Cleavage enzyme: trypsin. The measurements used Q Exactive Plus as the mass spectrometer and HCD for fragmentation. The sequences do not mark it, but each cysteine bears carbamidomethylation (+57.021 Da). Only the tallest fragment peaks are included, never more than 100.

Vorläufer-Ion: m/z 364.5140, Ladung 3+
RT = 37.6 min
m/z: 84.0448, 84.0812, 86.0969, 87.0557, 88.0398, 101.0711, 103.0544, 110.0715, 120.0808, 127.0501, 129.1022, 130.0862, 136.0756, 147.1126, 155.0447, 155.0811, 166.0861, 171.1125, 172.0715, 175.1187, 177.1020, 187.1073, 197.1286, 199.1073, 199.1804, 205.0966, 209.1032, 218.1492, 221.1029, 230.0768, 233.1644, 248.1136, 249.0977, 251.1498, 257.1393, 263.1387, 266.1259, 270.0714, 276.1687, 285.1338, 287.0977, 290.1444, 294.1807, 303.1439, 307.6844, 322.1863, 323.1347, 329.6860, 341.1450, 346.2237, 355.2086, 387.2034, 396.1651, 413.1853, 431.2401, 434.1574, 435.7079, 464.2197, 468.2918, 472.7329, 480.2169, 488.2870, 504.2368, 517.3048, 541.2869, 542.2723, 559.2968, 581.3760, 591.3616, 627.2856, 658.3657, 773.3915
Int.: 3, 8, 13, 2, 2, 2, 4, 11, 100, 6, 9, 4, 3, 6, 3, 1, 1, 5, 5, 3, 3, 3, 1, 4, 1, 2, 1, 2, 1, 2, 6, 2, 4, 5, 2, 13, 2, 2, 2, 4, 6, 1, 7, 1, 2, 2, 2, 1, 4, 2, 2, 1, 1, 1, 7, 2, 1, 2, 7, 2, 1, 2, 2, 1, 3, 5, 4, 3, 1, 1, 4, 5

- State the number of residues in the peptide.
  9 residues.

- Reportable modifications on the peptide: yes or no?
  No, nothing to report.

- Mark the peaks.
  y1 = 147.1126; y2 = 294.1807; y3 = 431.2401; y4 = 559.2968; y5 = 658.3657; y5(2+) = 329.6860; y6 = 773.3915; y6(2+) = 387.2034; y8(2+) = 472.7329; b2 = 205.0966; y1-H2O = 129.1022; y1-NH3 = 130.0862; y2-H2O = 276.1687; y4-H2O = 541.2869; y4-NH3 = 542.2723; y7-NH3(2+) = 435.7079; y8-NH3(2+) = 464.2197; a2 = 177.1020; internal GN = 172.0715; internal ND = 230.0768; internal HF-CO = 257.1393; internal QH = 266.1259; internal HF = 285.1338; internal GND = 287.0977; internal DVQH = 480.2169; imm Q-NH3 = 84.0448; imm K-NH3 = 84.0812; imm N = 87.0557; imm D = 88.0398; imm Q = 101.0711; imm H = 110.0715; imm F = 120.0808

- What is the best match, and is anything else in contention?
  FGNDVQHFK - 99%

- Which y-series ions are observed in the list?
  y1, y2, y3, y4, y5, y6 and y8.